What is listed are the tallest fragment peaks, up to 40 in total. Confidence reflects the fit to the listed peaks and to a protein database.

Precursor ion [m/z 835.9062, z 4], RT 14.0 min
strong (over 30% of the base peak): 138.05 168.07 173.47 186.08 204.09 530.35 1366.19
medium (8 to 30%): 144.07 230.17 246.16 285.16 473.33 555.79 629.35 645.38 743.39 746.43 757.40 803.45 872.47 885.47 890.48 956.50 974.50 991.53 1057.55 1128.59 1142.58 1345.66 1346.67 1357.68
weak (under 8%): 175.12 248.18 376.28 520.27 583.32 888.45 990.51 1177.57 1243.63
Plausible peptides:
1. (tmt)-AQAEQQATATTSATPAPATTATADAR, carrying O-linked sugar of composition HexNAc3 (+609.238 Da) at an undetermined site [90%]
What each peak is: 138.05 ox HexNAc fragment; 144.07 ox HexNAc fragment; 168.07 ox HexNAc-2H2O; 175.12 y1; 186.08 ox HexNAc-H2O; 204.09 ox HexNAc; 230.17 intact tag; 246.16 y2; 629.35 b4; 757.40 b5; 885.47 b6; 956.50 b7; 974.50 y10; 1057.55 b8; 1128.59 b9; 1142.58 y12; 1243.63 y13; 1366.19 Y0++

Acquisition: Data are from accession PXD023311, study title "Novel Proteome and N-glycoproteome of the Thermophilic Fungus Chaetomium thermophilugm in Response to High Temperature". Organism of origin: Thermochaetoides thermophila. The sample: strain: CGMCC 3.17990; material: mycelium; medium: CCM medium; time: 3 days growth; temperature: 30, 50 and 55 °C mixed in one TMT set; fraction: 2. Enzyme used for proteolysis: trypsin. The mass spectrometer used was Q Exactive Plus, with HCD as the fragmentation method.